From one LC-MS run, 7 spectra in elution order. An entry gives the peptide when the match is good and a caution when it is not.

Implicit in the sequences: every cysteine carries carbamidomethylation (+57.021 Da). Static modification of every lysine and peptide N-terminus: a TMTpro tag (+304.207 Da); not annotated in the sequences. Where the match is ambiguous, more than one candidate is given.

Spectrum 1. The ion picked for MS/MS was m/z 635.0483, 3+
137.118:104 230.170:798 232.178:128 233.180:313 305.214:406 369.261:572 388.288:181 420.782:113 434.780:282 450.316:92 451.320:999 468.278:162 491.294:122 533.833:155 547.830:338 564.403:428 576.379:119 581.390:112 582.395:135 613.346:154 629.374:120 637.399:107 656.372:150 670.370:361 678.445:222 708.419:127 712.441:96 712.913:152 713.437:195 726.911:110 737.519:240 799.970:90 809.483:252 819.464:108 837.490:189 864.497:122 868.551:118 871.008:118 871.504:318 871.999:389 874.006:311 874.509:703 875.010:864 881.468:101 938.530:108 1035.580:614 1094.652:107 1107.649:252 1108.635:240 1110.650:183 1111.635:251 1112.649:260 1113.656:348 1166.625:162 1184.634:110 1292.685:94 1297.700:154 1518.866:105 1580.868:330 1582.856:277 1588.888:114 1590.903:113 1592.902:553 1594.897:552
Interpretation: KMPEMNIK
Certainty: very strong
Other candidates: nothing close
Mods: only the fixed ones; Intensity explained: 35%; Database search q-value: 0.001; Precursor neutral mass: 1902.123 Da; Order taken from the database: none
Labelled peaks:
137.118 104 ?
230.170 798 ?
232.178 128 ?
233.180 313 ?
305.214 406 tag ion
369.261 572 b1(2+)
388.288 181 ?
420.782 113 ?
434.780 282 b2(2+)
450.316 92 ?
451.320 999 y1
468.278 162 ?
491.294 122 ?
533.833 155 ?
547.830 338 b4(2+)
564.403 428 y2
576.379 119 ?
581.390 112 ?
582.395 135 ?
613.346 154 b5(2+)
629.374 120 precursor-NH3(3+)
637.399 107 ?
656.372 150 ?
670.370 361 b6(2+)
678.445 222 y3
708.419 127 ?
712.441 96 ?
712.913 152 ?
713.437 195 ?
726.911 110 b7(2+)
737.519 240 b1
799.970 90 ?
809.483 252 y4
819.464 108 ?
837.490 189 ?
864.497 122 ?
868.551 118 b2
871.008 118 ?
871.504 318 ?
871.999 389 ?
874.006 311 ?
874.509 703 ?
875.010 864 ?
881.468 101 ?
938.530 108 y5
1035.580 614 y6
1094.652 107 b4
1107.649 252 ?
1108.635 240 ?
1110.650 183 ?
1111.635 251 ?
1112.649 260 ?
1113.656 348 ?
1166.625 162 y7
1184.634 110 ?
1292.685 94 ?
1297.700 154 ?
1518.866 105 ?
1580.868 330 ?
1582.856 277 ?
1588.888 114 ?
1590.903 113 ?
1592.902 553 ?
1594.897 552 ?

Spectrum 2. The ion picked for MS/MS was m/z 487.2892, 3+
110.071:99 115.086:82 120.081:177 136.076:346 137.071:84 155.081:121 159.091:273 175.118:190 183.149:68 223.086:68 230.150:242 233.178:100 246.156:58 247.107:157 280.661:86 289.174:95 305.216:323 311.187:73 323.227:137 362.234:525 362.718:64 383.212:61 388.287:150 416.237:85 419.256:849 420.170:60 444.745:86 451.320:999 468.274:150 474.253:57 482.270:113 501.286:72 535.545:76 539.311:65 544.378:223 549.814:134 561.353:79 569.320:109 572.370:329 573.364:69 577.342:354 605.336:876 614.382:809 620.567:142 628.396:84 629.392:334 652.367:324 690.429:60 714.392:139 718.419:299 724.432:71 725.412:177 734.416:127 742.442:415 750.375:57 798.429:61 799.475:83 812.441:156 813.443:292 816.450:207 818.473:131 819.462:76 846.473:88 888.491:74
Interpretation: GPLGPN(-17.03)WK
Certainty: moderate
Other candidates: nothing close
Precursor neutral mass: 1458.846 Da
Labelled peaks:
110.071 99 ?
115.086 82 ?
120.081 177 ?
136.076 346 ?
137.071 84 ?
155.081 121 ?
159.091 273 imm. W
175.118 190 ?
183.149 68 ?
223.086 68 ?
230.150 242 ?
233.178 100 ?
246.156 58 ?
247.107 157 ?
280.661 86 ?
289.174 95 ?
305.216 323 ?
311.187 73 ?
323.227 137 ?
362.234 525 b1
362.718 64 ?
383.212 61 ?
388.287 150 ?
416.237 85 y4(2+)
419.256 849 ?
420.170 60 ?
444.745 86 y5(2+)
451.320 999 y1
468.274 150 ?
474.253 57 ?
482.270 113 ?
501.286 72 y6(2+)
535.545 76 ?
539.311 65 ?
544.378 223 a3
549.814 134 y7(2+)
561.353 79 ?
569.320 109 ?
572.370 329 b3
573.364 69 ?
577.342 354 ?
605.336 876 ?
614.382 809 ?
620.567 142 ?
628.396 84 ?
629.392 334 b4
652.367 324 ?
690.429 60 ?
714.392 139 ?
718.419 299 ?
724.432 71 ?
725.412 177 ?
734.416 127 y3
742.442 415 ?
750.375 57 ?
798.429 61 ?
799.475 83 ?
812.441 156 ?
813.443 292 ?
816.450 207 ?
818.473 131 ?
819.462 76 ?
846.473 88 ?
888.491 74 y5

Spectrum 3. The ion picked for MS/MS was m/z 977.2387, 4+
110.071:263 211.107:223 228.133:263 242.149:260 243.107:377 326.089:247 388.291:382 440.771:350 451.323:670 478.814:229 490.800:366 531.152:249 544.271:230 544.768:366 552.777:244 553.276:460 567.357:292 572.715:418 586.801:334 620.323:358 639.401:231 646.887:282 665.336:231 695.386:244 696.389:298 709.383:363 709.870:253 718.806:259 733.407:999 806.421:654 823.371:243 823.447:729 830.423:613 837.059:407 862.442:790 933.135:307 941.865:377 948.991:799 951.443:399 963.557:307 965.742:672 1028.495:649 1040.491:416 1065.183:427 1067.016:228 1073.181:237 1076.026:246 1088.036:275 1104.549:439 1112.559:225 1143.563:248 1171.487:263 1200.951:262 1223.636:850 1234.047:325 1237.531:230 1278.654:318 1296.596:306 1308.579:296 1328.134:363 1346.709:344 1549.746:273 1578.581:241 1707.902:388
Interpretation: DEALEQNIQALEENHQTQEQESLVQEDK selected as M+2
Certainty: strong
Other candidates: nothing close
Mods: only the fixed ones; Intensity explained: 23%; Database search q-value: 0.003; Precursor neutral mass: 3904.926 Da (M+2 peak); Order taken from the database: D1-A3, Q6-N7, I8-V24, E26-D27
Labelled peaks:
110.071 263 imm. H
211.107 223 ?
228.133 263 ?
242.149 260 ?
243.107 377 ?
326.089 247 ?
388.291 382 ?
440.771 350 ?
451.323 670 y1
478.814 229 ?
490.800 366 ?
531.152 249 ?
544.271 230 ?
544.768 366 ?
552.777 244 ?
553.276 460 ?
567.357 292 ?
572.715 418 ?
586.801 334 ?
620.323 358 b3
639.401 231 ?
646.887 282 ?
665.336 231 ?
695.386 244 y3
696.389 298 y3 13C
709.383 363 ?
709.870 253 ?
718.806 259 ?
733.407 999 b4
806.421 654 y4-NH3
823.371 243 ?
823.447 729 y4
830.423 613 ?
837.059 407 ?
862.442 790 b5
933.135 307 ?
941.865 377 ?
948.991 799 ?
951.443 399 ?
963.557 307 ?
965.742 672 ?
1028.495 649 ?
1040.491 416 ?
1065.183 427 ?
1067.016 228 ?
1073.181 237 ?
1076.026 246 ?
1088.036 275 ?
1104.549 439 b7
1112.559 225 ?
1143.563 248 ?
1171.487 263 ?
1200.951 262 ?
1223.636 850 ?
1234.047 325 ?
1237.531 230 ?
1278.654 318 ?
1296.596 306 ?
1308.579 296 ?
1328.134 363 ?
1346.709 344 ?
1549.746 273 ?
1578.581 241 ?
1707.902 388 ?

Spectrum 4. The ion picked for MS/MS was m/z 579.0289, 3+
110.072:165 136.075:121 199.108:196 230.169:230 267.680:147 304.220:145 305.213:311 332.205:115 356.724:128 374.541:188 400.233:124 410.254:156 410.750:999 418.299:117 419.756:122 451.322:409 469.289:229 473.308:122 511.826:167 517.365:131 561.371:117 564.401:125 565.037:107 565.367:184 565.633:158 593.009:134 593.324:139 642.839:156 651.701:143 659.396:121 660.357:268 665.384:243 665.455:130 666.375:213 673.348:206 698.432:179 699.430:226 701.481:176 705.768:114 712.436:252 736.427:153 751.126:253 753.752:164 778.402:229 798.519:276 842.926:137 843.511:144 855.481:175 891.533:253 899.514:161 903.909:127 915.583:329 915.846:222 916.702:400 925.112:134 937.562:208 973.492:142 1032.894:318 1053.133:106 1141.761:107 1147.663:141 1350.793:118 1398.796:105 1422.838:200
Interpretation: LVAIVDPHIK + a sodium ion in place of a proton (+21.982 Da) (site open)
Certainty: strong
Other candidates: nothing close
Precursor neutral mass: 1734.065 Da
Labelled peaks:
110.072 165 imm. H
136.075 121 ?
199.108 196 ?
230.169 230 ?
267.680 147 ?
304.220 145 ?
305.213 311 tag ion
332.205 115 ?
356.724 128 ?
374.541 188 ?
400.233 124 ?
410.254 156 ?
410.750 999 ?
418.299 117 b1
419.756 122 ?
451.322 409 y1
469.289 229 ?
473.308 122 ?
511.826 167 ?
517.365 131 b2
561.371 117 ?
564.401 125 y2
565.037 107 ?
565.367 184 ?
565.633 158 ?
593.009 134 ?
593.324 139 ?
642.839 156 ?
651.701 143 ?
659.396 121 y9(2+)
660.357 268 ?
665.384 243 ?
665.455 130 ?
666.375 213 ?
673.348 206 ?
698.432 179 ?
699.430 226 ?
701.481 176 b4
705.768 114 ?
712.436 252 ?
736.427 153 ?
751.126 253 ?
753.752 164 ?
778.402 229 ?
798.519 276 y4
842.926 137 ?
843.511 144 ?
855.481 175 ?
891.533 253 ?
899.514 161 ?
903.909 127 ?
915.583 329 ?
915.846 222 ?
916.702 400 ?
925.112 134 ?
937.562 208 b6
973.492 142 ?
1032.894 318 ?
1053.133 106 ?
1141.761 107 ?
1147.663 141 y7
1350.793 118 ?
1398.796 105 ?
1422.838 200 ?

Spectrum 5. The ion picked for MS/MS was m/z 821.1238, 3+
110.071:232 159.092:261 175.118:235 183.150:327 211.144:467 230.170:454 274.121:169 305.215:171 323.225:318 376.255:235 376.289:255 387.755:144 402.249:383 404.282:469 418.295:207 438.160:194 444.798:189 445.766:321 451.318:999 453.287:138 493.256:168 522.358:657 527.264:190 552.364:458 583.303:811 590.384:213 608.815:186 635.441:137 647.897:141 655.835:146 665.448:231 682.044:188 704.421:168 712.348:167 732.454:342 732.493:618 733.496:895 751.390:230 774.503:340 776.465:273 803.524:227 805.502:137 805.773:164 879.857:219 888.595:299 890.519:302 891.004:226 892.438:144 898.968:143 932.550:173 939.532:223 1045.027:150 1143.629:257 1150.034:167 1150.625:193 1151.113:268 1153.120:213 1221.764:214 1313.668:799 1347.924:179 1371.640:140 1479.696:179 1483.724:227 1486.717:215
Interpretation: YDPATNSWAYVAPLKR selected as M+1
Certainty: moderate
Other candidates: nothing close
Precursor neutral mass: 2460.350 Da (M+1 peak)
Labelled peaks:
110.071 232 ?
159.092 261 imm. W
175.118 235 y1
183.150 327 ?
211.144 467 ?
230.170 454 ?
274.121 169 ?
305.215 171 tag ion
323.225 318 ?
376.255 235 ?
376.289 255 ?
387.755 144 ?
402.249 383 ?
404.282 469 ?
418.295 207 ?
438.160 194 ?
444.798 189 y5(2+)
445.766 321 ?
451.318 999 ?
453.287 138 ?
493.256 168 ?
522.358 657 ?
527.264 190 ?
552.364 458 ?
583.303 811 b2
590.384 213 y2-NH3
608.815 186 ?
635.441 137 ?
647.897 141 ?
655.835 146 ?
665.448 231 ?
682.044 188 ?
704.421 168 y9(2+)
712.348 167 ?
732.454 342 ?
732.493 618 ?
733.496 895 ?
751.390 230 b4
774.503 340 ?
776.465 273 ?
803.524 227 ?
805.502 137 ?
805.773 164 ?
879.857 219 ?
888.595 299 y5
890.519 302 ?
891.004 226 y13(2+)
892.438 144 ?
898.968 143 ?
932.550 173 ?
939.532 223 y14(2+)
1045.027 150 ?
1143.629 257 b15(2+)
1150.034 167 ?
1150.625 193 ?
1151.113 268 ?
1153.120 213 ?
1221.764 214 y8
1313.668 799 ?
1347.924 179 ?
1371.640 140 ?
1479.696 179 ?
1483.724 227 ?
1486.717 215 ?

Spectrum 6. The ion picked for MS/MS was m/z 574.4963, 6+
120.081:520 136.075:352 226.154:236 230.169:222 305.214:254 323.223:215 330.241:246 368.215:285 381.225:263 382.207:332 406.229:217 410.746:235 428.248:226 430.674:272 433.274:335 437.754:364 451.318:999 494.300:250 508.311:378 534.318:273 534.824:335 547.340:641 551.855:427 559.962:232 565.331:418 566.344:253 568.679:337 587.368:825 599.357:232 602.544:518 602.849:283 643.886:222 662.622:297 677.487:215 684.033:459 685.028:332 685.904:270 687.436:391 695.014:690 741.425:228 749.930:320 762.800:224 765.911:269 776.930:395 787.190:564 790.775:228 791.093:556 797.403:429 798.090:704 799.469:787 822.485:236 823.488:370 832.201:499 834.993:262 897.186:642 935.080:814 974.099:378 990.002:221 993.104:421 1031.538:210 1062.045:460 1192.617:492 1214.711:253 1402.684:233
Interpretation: QTASVTLQAIAAQNAAVQAVNAHSNILK selected as M+1
Certainty: moderate
Other candidates: nothing close
Precursor neutral mass: 3440.934 Da (M+1 peak)
Labelled peaks:
120.081 520 ?
136.075 352 ?
226.154 236 ?
230.169 222 ?
305.214 254 tag ion
323.223 215 ?
330.241 246 ?
368.215 285 ?
381.225 263 ?
382.207 332 ?
406.229 217 ?
410.746 235 ?
428.248 226 ?
430.674 272 ?
433.274 335 b1
437.754 364 ?
451.318 999 y1
494.300 250 ?
508.311 378 y6(2+)
534.318 273 b2
534.824 335 y7-H2O(2+)
547.340 641 ?
551.855 427 ?
559.962 232 ?
565.331 418 ?
566.344 253 ?
568.679 337 ?
587.368 825 ?
599.357 232 ?
602.544 518 ?
602.849 283 ?
643.886 222 ?
662.622 297 ?
677.487 215 y3
684.033 459 ?
685.028 332 ?
685.904 270 y10(2+)
687.436 391 ?
695.014 690 ?
741.425 228 y11-NH3(2+)
749.930 320 y11(2+)
762.800 224 ?
765.911 269 ?
776.930 395 ?
787.190 564 ?
790.775 228 ?
791.093 556 ?
797.403 429 ?
798.090 704 ?
799.469 787 y12(2+)
822.485 236 ?
823.488 370 ?
832.201 499 ?
834.993 262 y13(2+)
897.186 642 ?
935.080 814 ?
974.099 378 ?
990.002 221 ?
993.104 421 ?
1031.538 210 ?
1062.045 460 ?
1192.617 492 ?
1214.711 253 ?
1402.684 233 ?

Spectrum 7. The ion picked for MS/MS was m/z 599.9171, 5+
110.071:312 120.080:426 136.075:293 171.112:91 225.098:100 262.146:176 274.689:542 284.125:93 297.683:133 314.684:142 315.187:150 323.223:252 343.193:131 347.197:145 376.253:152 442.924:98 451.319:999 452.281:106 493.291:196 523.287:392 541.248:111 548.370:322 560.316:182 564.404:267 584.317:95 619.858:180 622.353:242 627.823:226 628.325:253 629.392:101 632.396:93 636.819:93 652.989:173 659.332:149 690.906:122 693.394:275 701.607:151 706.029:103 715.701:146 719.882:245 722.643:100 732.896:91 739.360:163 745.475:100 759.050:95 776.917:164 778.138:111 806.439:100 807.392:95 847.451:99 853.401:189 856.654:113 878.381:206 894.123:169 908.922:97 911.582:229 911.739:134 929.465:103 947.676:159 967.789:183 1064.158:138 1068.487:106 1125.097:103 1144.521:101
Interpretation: STMDNPTTTQYASLMHSFILK selected as M+1
Certainty: strong
Other candidates: nothing close
Mods: only the fixed ones; Intensity explained: 26%; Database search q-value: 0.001; Precursor neutral mass: 2994.549 Da (M+1 peak); Order taken from the database: S1-T2, M3-D4, P6-H16, S17-I19
Labelled peaks:
110.071 312 imm. H
120.080 426 imm. F
136.075 293 imm. Y
171.112 91 ?
225.098 100 ?
262.146 176 ?
274.689 542 ?
284.125 93 ?
297.683 133 ?
314.684 142 ?
315.187 150 ?
323.223 252 ?
343.193 131 ?
347.197 145 ?
376.253 152 ?
442.924 98 ?
451.319 999 y1
452.281 106 ?
493.291 196 b2
523.287 392 ?
541.248 111 ?
548.370 322 ?
560.316 182 ?
564.404 267 y2
584.317 95 ?
619.858 180 ?
622.353 242 ?
627.823 226 ?
628.325 253 ?
629.392 101 ?
632.396 93 ?
636.819 93 ?
652.989 173 ?
659.332 149 ?
690.906 122 ?
693.394 275 ?
701.607 151 ?
706.029 103 ?
715.701 146 ?
719.882 245 ?
722.643 100 ?
732.896 91 ?
739.360 163 b4
745.475 100 ?
759.050 95 ?
776.917 164 ?
778.138 111 ?
806.439 100 ?
807.392 95 ?
847.451 99 ?
853.401 189 b5
856.654 113 ?
878.381 206 ?
894.123 169 ?
908.922 97 ?
911.582 229 y5
911.739 134 ?
929.465 103 ?
947.676 159 ?
967.789 183 ?
1064.158 138 ?
1068.487 106 ?
1125.097 103 ?
1144.521 101 ?

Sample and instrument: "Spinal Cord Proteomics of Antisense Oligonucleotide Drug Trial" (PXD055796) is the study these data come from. The sample analysed here came from Homo sapiens. Sample conditions: run type: fraction series; material: spinal cord tissue; extract: high-pH reversed-phase peptide fraction; fraction: 25. Enzyme used for proteolysis: trypsin. How were the spectra acquired? On Orbitrap Astral, using HCD.